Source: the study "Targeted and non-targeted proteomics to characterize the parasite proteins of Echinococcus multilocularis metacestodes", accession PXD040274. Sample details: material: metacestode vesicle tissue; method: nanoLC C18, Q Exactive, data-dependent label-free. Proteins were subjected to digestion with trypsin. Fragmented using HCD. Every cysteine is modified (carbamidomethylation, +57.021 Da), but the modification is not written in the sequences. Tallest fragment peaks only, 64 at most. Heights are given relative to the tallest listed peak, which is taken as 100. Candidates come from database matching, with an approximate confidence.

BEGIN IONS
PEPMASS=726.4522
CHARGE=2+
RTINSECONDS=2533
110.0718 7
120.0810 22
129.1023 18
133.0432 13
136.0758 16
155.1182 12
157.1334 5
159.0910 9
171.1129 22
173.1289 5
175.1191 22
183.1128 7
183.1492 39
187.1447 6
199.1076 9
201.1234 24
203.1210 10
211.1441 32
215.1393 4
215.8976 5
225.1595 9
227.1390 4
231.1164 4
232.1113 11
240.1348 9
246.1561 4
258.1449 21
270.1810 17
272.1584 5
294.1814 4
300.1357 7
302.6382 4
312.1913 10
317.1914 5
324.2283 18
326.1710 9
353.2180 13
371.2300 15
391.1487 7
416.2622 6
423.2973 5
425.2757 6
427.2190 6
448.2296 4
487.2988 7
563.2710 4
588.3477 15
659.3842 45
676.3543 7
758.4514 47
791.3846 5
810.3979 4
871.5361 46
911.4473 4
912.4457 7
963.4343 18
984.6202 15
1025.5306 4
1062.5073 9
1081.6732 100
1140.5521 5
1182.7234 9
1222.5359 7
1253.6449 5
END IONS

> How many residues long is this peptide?
Residues: 15.

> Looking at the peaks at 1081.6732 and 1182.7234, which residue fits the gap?
The observed gap, 101.0502, agrees with the residue mass of threonine (T), 101.0477.

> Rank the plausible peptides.
LGVTPILVATAVAAR
Assignment confidence: 99%

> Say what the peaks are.
  171.1129 b2
  173.1289 internal-VT-CO
  175.1191 y1
  183.1128 internal-VT-H2O
  183.1492 internal-PI-CO
  199.1076 internal-TP
  201.1234 internal-VT
  211.1441 internal-PI
  240.1348 internal-GVT-H2O
  246.1561 y2
  258.1449 internal-GVT
  270.1810 b3
  272.1584 internal-VAT
  294.1814 internal-TPI-H2O
  312.1913 internal-TPI
  317.1914 y3
  324.2283 internal-PIL
  353.2180 b4-H2O
  371.2300 b4
  416.2622 y4
  423.2973 internal-PILV
  425.2757 internal-TPIL
  487.2988 y5
  588.3477 y6
  659.3842 y7
  758.4514 y8
  871.5361 y9
  984.6202 y10
  1081.6732 y11
  1182.7234 y12

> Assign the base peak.
Ion: y11. m/z: 1081.6732. Corresponds to the last 11 residues (PILVATAVAAR), charge 1+.

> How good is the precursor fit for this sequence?
Calculated m/z: 726.4509; error: +1.9 ppm.